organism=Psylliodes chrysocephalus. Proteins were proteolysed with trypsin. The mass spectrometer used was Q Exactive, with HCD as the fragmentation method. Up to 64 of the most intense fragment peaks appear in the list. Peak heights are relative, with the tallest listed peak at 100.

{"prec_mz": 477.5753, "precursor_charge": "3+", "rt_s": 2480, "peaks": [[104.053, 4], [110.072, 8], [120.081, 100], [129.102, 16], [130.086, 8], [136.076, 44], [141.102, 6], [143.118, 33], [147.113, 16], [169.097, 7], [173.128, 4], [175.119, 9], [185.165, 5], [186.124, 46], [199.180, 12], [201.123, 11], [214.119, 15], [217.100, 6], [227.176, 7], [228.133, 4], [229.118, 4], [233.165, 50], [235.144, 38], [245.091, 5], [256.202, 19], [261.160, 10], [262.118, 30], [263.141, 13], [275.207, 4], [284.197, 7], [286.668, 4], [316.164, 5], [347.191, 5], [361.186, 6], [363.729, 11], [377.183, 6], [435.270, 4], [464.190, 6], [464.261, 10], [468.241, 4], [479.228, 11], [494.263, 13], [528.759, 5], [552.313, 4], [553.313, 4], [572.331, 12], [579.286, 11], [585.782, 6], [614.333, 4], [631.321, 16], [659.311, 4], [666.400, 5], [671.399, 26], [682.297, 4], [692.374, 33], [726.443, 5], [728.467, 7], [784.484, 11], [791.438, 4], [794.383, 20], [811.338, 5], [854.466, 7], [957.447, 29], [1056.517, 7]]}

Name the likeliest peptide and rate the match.
1) LFNVYYHFAEK (0.99)

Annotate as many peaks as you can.
110.072 is imm H, 120.081 is imm F, 129.102 is y1-H2O, 130.086 is y1-NH3, 136.076 is imm Y, 147.113 is y1, 186.124 is internal-NV-CO, 214.119 is internal-NV, 233.165 is a2, 235.144 is internal-VY-CO, 261.160 is b2, 262.118 is internal-FN, 263.141 is internal-VY, 316.164 is y5++, 347.191 is y3, 361.186 is internal-FNV, 377.183 is internal-NVY, 464.190 is internal-YYH, 479.228 is y7++, 494.263 is y4, 528.759 is y8++, 585.782 is y9++, 631.321 is y5, 659.311 is y10++, 794.383 is y6, 957.447 is y7, 1056.517 is y8

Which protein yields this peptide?
CHK kinase-like domain-containing protein (PSYICH_LOCUS9448, A0A9P0CYF7), residues 435 to 445.

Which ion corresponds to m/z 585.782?
At m/z 585.782: y9++, corresponding to the last 9 residues (NVYYHFAEK), charge 2+.

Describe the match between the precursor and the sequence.
Taking 477.5750 as the calculated m/z, the error equals +0.7 ppm.

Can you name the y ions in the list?
y1, y3, y4, y5, y6, y7, y8, y9 and y10.